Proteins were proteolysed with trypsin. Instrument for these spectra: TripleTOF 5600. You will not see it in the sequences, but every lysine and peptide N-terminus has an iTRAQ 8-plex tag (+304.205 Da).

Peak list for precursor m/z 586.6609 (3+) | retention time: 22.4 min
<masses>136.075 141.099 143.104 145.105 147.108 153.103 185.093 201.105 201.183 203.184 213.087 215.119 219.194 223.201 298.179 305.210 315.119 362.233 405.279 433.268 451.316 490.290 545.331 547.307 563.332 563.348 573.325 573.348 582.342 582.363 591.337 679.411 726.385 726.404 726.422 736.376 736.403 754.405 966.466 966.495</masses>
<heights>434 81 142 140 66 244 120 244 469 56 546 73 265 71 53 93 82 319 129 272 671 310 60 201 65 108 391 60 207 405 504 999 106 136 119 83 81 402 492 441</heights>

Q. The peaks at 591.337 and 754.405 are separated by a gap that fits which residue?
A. The difference is 163.068, which corresponds to tyrosine (Y), residue mass 163.063.

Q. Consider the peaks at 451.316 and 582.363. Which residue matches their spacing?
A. Gap 131.047: methionine (M), residue mass 131.040.

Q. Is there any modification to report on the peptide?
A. No, there is none to report.

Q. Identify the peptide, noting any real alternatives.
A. GAGTYPDIPMK, 99%

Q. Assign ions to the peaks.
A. 451.316 (y1), 582.363 (y2), 679.411 (y3), 362.233 (b1), 433.268 (b2), 490.290 (b3), 591.337 (b4), 754.405 (b5), 966.495 (b7), 573.325 (b4-H2O), 736.403 (b5-H2O), 405.279 (a2), 563.348 (a4), 726.404 (a5), 185.093 (int. PD-CO), 213.087 (int. PD), 136.075 (imm. Y), 305.210 (whole tag)

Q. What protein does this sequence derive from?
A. 2,3-bisphosphoglycerate-independent phosphoglycerate mutase (apgM, A0A097QUE8), residues 226 to 236.

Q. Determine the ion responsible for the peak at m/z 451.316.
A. m/z 451.316 = y1; the last residue (K), charge 1+.

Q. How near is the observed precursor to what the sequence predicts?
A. From the calculated m/z, 586.6620, an error of -2.0 ppm follows.

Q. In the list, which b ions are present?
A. b1, b2, b3, b4, b5 and b7.